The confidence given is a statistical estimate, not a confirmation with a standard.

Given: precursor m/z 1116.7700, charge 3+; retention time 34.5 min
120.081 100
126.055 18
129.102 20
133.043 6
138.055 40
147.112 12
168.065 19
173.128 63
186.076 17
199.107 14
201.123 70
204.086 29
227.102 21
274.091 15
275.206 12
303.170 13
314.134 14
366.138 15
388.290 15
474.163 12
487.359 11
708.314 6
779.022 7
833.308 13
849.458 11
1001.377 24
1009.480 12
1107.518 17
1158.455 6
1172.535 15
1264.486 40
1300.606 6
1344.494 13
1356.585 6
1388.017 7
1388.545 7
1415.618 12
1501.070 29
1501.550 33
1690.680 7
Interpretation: SLFPESC[Carbamidomethyl]PDFC[Carbamidomethyl]C[Carbamidomethyl]GTC[Carbamidomethyl]DDQYC[Carbamidomethyl]C[Carbamidomethyl]SDVLKK 99%
Elemental formula: C137H206N36O50S6 | Error: -3.8 ppm | Share of listed intensity explained: 66% | Observed mass: 3347.288 Da | Order taken from the database: S1-L2, P4-E5, P8-D9, F10-T14, C15-D16, C21-D23
Ions assigned: 147.112 = y_1 +K, 275.206 = y_2 +K, 388.290 = y_3 +L, 487.359 = y_4 +V, 849.458 = y_7 +C[Carbamidomethyl]SD, 1009.480 = y_8 +C[Carbamidomethyl], 1172.535 = y_9 +Y, 1300.606 = y_10 +Q, 1415.618 = y_11 +D, 708.314 = y_11++, 1690.680 = y_13 +C[Carbamidomethyl]D, 1158.455 = y_18++, 1264.486 = y_20++ +PD, 1344.494 = y_21++ +C[Carbamidomethyl], 1388.017 = y_22++ +S, 1501.070 = y_24++ +PE, 201.123 = b_2 +SL, 129.102 = y_1-H2O, 173.128 = a_2, 199.107 = int(PE-CO), 227.102 = int(PE), 314.134 = int(PES), 474.163 = int(PESC[Carbamidomethyl]), 120.081 = immonium F, 133.043 = immonium C(cam)

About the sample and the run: The analysed material came from Homo sapiens. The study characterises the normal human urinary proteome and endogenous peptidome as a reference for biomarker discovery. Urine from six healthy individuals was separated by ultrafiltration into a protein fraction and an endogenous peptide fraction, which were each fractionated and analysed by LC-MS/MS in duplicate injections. Sample details: material: urine; clinical group: healthy; extract: protein fraction (ultrafiltration retentate, digested); fraction: fraction 6; method: LC-MS/MS, Q Exactive. The peptide ions were fragmented by HCD.